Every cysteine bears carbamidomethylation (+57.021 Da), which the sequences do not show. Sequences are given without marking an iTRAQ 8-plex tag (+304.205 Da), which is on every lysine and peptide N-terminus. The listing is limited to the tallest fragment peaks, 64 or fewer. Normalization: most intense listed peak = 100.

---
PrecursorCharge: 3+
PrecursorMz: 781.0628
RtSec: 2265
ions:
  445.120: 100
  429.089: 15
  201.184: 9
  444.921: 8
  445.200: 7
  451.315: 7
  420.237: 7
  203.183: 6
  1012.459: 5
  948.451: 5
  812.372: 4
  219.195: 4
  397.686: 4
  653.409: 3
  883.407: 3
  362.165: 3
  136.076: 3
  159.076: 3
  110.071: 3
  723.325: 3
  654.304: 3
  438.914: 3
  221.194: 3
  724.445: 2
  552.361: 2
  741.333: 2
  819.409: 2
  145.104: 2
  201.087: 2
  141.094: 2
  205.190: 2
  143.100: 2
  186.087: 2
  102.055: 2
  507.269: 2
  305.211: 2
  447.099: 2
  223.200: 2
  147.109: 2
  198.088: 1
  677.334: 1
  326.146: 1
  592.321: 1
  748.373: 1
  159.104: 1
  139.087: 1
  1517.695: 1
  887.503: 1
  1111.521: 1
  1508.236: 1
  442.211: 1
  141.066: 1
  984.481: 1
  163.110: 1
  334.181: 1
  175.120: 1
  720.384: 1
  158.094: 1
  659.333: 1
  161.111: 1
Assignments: 451.32 = y1 +K, 552.36 = y2 +T, 653.41 = y3 +T, 724.45 = y4 +A, 887.50 = y5 +Y, 420.24 = b1 +D, 507.27 = b2 +S, 654.30 = b3 +M[Oxidation], 741.33 = b4 +S, 812.37 = b5 +A, 883.41 = b6 +A, 1111.52 = b8 +EV, 677.33 = b4-CH4SO, 723.33 = b4-H2O, 748.37 = b5-CH4SO, 819.41 = b6-CH4SO, 948.45 = b7-CH4SO, 102.06 = E immonium, 136.08 = Y immonium, 305.21 = whole tag
Assignment: DSM[Oxidation]SAAEVGTGQYATTK
Confidence in the match: 0.99
Calculated monoisotopic mass: 2340.1729 Da
Bond coverage: 12 of 16
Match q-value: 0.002
From protein: Erythrocyte membrane protein band 4.1-like 3 (Epb41l3, A6KF70)

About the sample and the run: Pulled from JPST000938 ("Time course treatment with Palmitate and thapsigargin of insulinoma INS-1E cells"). Organism: Rattus rattus. The sample: material: INS-1E insulinoma cells; strain: INS-1E. Digestion of the proteins employed trypsin. Spectra were recorded on LTQ Orbitrap Velos using HCD fragmentation.